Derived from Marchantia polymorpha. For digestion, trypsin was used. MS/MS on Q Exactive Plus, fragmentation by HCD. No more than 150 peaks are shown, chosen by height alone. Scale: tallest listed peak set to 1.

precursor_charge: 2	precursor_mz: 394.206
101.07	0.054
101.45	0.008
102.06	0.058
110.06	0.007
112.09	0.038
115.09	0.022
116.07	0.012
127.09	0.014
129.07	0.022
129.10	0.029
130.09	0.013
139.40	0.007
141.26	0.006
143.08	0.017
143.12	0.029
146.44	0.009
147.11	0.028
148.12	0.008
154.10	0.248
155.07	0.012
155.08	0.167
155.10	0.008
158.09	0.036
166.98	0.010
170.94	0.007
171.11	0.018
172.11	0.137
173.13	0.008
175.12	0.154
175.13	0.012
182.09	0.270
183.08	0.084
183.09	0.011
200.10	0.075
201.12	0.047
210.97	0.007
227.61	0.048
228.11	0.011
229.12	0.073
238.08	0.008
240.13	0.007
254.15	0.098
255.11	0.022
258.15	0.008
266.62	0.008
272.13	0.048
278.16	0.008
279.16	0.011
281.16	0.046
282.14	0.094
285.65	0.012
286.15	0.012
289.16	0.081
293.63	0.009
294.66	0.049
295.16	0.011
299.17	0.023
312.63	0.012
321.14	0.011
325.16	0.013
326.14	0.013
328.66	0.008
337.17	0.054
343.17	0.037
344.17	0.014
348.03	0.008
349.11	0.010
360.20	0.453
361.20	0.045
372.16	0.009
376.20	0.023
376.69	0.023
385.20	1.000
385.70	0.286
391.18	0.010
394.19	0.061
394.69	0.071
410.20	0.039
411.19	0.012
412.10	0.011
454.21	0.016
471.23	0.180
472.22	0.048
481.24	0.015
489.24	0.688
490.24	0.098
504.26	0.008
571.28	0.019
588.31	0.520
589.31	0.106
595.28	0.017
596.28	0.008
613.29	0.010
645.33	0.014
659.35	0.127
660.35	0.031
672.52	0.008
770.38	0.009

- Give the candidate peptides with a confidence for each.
  QAVEANR [0.99]

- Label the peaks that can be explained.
  385.20: p-H2O++, 489.24: y4, 588.31: y5, 360.20: y3, 385.70: p-H2O++ M+1, 182.09: b2-H2O, 471.23: y4-H2O, 175.12: y1, 172.11: a2, 659.35: y6, 589.31: y5 M+1, 490.24: y4 M+1, 282.14: b3-NH3, 183.08: b2-NH3, 289.16: y2, 200.10: b2, 229.12: internal VE, 102.06: immonium E, 101.07: a1, 294.66: y5++, 272.13: y2-NH3, 201.12: internal VE-CO, 281.16: b3-H2O, 361.20: y3 M+1, 410.20: b4-H2O, 112.09: immonium R-NH3, 343.17: y3-NH3, 158.09: y1-NH3, 660.35: y6 M+1, 143.12: internal AV-CO, 299.17: b3, 571.28: y5-NH3, 171.11: internal AV, 595.28: b6-H2O, 481.24: b5-H2O, 411.19: b4-NH3, 285.65: y5-H2O++, 295.16: y5++ M+1, 613.29: b6

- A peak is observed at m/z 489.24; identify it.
  The peak at m/z 489.24 is the ion y4, which here means the last 4 residues (EANR), charge 1+.